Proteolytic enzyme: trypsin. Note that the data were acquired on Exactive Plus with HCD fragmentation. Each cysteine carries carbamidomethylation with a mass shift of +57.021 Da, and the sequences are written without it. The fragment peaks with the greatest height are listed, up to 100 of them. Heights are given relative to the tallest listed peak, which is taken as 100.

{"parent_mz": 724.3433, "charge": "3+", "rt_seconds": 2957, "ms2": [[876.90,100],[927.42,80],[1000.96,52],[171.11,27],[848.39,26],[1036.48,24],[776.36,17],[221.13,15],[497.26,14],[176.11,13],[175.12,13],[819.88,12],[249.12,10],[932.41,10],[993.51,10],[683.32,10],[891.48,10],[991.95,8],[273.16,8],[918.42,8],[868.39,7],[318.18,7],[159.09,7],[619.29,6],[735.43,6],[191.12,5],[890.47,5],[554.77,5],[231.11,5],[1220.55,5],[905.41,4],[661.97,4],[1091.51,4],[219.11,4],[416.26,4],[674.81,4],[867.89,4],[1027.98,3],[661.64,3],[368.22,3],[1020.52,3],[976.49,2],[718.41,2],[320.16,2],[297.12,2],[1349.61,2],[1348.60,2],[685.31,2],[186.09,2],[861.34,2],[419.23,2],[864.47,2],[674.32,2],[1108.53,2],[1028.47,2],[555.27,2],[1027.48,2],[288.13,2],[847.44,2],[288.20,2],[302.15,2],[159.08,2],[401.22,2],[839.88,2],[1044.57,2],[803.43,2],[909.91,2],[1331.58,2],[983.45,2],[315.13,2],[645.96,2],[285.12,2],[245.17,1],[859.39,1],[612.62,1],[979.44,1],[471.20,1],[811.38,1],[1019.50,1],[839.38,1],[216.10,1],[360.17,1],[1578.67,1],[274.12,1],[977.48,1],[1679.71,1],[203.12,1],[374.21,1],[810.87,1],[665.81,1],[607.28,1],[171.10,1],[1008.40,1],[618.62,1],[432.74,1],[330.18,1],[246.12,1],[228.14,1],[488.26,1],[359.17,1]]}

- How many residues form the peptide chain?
  A total of 18 residues.

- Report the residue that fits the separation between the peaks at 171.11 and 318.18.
  A difference of 147.07 is observed; it matches phenylalanine (F), residue mass 147.07.

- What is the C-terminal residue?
  It is arginine (R).

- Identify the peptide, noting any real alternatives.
  VAFTGGSWQEDEEYRQLR
Assignment confidence: near certain, 99%

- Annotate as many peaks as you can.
  W immonium = 159.09, b2+ = 171.11, y1+ = 175.12, internal AF-CO = 191.12, internal TGG = 216.10, internal AF = 219.11, internal FT-CO = 221.13, internal FT-H2O = 231.11, internal FT = 249.12, y2+ = 288.20, internal AFT-H2O = 302.15, b3+ = 318.18, internal AFT = 320.16, y5++ = 368.22, b4-H2O+ = 401.22, y3+ = 416.26, b4+ = 419.23, y6++ = 432.74, y7-H2O++ = 488.26, y7++ = 497.26, y8++ = 554.77, y15+++ = 618.62, y9++ = 619.29, y10-H2O++ = 674.32, y10-NH3++ = 674.81, y10++ = 683.32, y5+ = 735.43, y11++ = 776.36, y12-H2O++ = 810.87, y12-H2O++ isotope = 811.38, y12++ = 819.88, y13-H2O++ = 839.38, y13-H2O++ isotope = 839.88, y6-NH3+ = 847.44, y13++ = 848.39, y6+ = 864.47, y14-H2O++ = 867.89, y14-NH3++ = 868.39, y14++ = 876.90, y15-H2O++ = 918.42, y15++ = 927.42, y7-NH3+ = 976.49, y16-H2O++ = 991.95, y7+ = 993.51, y16++ = 1000.96, y17-H2O++ = 1027.48, y17-H2O++ isotope = 1027.98, y17++ = 1036.48, y8-NH3+ = 1091.51, y8+ = 1108.53, y9-NH3+ = 1220.55, y10-NH3+ = 1348.60, y10-NH3+ isotope = 1349.61